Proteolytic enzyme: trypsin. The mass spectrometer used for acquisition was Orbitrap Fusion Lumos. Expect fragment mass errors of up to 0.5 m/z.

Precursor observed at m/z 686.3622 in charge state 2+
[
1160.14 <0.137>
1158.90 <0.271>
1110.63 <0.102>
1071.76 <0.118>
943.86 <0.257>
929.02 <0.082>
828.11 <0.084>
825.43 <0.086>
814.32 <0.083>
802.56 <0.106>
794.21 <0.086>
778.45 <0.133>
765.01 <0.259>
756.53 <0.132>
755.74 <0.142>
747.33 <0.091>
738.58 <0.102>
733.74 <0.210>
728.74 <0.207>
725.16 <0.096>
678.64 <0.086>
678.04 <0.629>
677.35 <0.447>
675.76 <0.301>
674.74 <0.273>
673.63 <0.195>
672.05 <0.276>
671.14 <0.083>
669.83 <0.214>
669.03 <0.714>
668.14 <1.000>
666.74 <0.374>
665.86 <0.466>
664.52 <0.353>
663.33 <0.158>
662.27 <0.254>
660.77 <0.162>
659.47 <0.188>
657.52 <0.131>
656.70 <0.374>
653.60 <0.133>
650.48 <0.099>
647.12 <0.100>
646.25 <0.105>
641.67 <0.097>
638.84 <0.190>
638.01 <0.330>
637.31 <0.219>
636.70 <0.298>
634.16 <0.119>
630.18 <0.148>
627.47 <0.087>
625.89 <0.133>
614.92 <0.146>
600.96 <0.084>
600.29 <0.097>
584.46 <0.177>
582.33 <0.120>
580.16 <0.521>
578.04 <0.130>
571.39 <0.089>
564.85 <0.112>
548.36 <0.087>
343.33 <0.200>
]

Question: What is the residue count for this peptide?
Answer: It has 13 residues.

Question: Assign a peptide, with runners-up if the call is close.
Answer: NVSQGMVGQKPAR (confident)

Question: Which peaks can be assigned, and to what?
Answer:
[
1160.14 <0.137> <n/a>
1158.90 <0.271> <y11>
1110.63 <0.102> <n/a>
1071.76 <0.118> <y10>
943.86 <0.257> <y9>
929.02 <0.082> <n/a>
828.11 <0.084> <n/a>
825.43 <0.086> <n/a>
814.32 <0.083> <n/a>
802.56 <0.106> <n/a>
794.21 <0.086> <n/a>
778.45 <0.133> <n/a>
765.01 <0.259> <n/a>
756.53 <0.132> <n/a>
755.74 <0.142> <y7>
747.33 <0.091> <n/a>
738.58 <0.102> <n/a>
733.74 <0.210> <n/a>
728.74 <0.207> <n/a>
725.16 <0.096> <n/a>
678.64 <0.086> <n/a>
678.04 <0.629> <n/a>
677.35 <0.447> <precursor-H2O++>
675.76 <0.301> <n/a>
674.74 <0.273> <n/a>
673.63 <0.195> <n/a>
672.05 <0.276> <n/a>
671.14 <0.083> <n/a>
669.83 <0.214> <n/a>
669.03 <0.714> <n/a>
668.14 <1.000> <n/a>
666.74 <0.374> <n/a>
665.86 <0.466> <n/a>
664.52 <0.353> <n/a>
663.33 <0.158> <n/a>
662.27 <0.254> <n/a>
660.77 <0.162> <n/a>
659.47 <0.188> <n/a>
657.52 <0.131> <y6 isotope>
656.70 <0.374> <y6>
653.60 <0.133> <n/a>
650.48 <0.099> <n/a>
647.12 <0.100> <n/a>
646.25 <0.105> <n/a>
641.67 <0.097> <n/a>
638.84 <0.190> <n/a>
638.01 <0.330> <n/a>
637.31 <0.219> <n/a>
636.70 <0.298> <n/a>
634.16 <0.119> <n/a>
630.18 <0.148> <n/a>
627.47 <0.087> <n/a>
625.89 <0.133> <n/a>
614.92 <0.146> <n/a>
600.96 <0.084> <n/a>
600.29 <0.097> <n/a>
584.46 <0.177> <n/a>
582.33 <0.120> <n/a>
580.16 <0.521> <y11++>
578.04 <0.130> <n/a>
571.39 <0.089> <n/a>
564.85 <0.112> <n/a>
548.36 <0.087> <n/a>
343.33 <0.200> <y3>
]

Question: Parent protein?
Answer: RuvB-like helicase (SELMODRAFT_408955, D8R904), residues 38 to 50; it is shared, with other genes numbering 1.

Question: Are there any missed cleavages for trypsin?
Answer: It has none.

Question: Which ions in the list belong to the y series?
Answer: y3, y6, y7, y9, y10 and y11.

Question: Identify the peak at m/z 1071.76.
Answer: The peak at m/z 1071.76 belongs to y10, i.e. the last 10 residues (QGMVGQKPAR), charge 1+.